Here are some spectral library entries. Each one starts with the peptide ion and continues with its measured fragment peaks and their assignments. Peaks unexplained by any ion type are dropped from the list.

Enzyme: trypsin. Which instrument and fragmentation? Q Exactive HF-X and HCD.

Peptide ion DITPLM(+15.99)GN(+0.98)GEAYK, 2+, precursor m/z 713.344
<pre>
- (129.104,17) y1-H2O
- (130.088,7) y1-NH3
- (136.078,39) imm(Y)
- (147.115,20) y1
- (201.126,90) a2
- (229.122,74) b2
- (310.182,7) y2
- (330.171,20) b3
- (358.184,13) internal PLM(+15.99)
- (381.221,6) y3
- (500.237,8) y9^2
- (516.762,13) y10-CH4SO^2
- (548.761,100) y10^2
- (567.281,14) y5
- (599.284,33) y11^2
- (739.336,26) y7
- (822.373,12) y8-CH4SO
- (886.373,24) y8
- (999.461,11) y9
- (1032.514,19) y10-CH4SO
- (1096.514,45) y10
</pre>
Conf.: 98%

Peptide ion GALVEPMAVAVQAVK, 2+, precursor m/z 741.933
<pre>
- (129.104,27) y1-H2O
- (130.088,11) y1-NH3
- (147.115,27) y1
- (242.153,86) b3
- (313.228,18) a4
- (341.223,25) b4
- (442.274,12) a5
- (445.283,13) y4
- (470.264,14) b5
- (507.302,22) y10^2
- (615.391,17) y6
- (785.505,10) y8
- (1013.596,100) y10
- (1142.642,33) y11
</pre>
Conf.: 99%

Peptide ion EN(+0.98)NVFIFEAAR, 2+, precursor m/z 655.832
<pre>
- (102.057,10) a1
- (120.083,22) imm(F)
- (175.122,46) y1
- (227.070,12) b2-H2O
- (233.168,11) internal FI-CO
- (245.080,13) b2
- (246.159,7) y2
- (261.163,6) internal FI
- (317.198,14) y3
- (341.113,38) b3-H2O
- (359.124,35) b3
- (430.200,10) a4
- (440.183,15) b4-H2O
- (446.241,9) y4
- (458.195,10) b4
- (593.312,51) y5
- (706.398,52) y6
- (853.468,100) y7
- (952.538,12) y8
- (1066.588,7) y9
</pre>
Conf.: 98%

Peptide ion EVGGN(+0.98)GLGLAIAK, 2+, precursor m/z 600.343
<pre>
- (102.057,6) a1
- (129.104,13) y1-H2O
- (130.088,6) y1-NH3
- (147.115,13) y1
- (201.126,100) a2
- (211.111,20) b2-H2O
- (218.153,12) y2
- (229.122,24) b2
- (256.168,5) internal AIA
- (258.150,7) a3
- (268.132,5) b3-H2O
- (287.104,6) internal GGN(+0.98)G
- (331.238,5) y3
- (402.278,6) y4
- (497.202,4) b6-H2O
- (572.386,20) y6
- (685.468,5) y7
- (742.491,6) y8
- (857.518,9) y9
- (914.536,4) y10
- (971.548,31) y11
</pre>
Conf.: 99%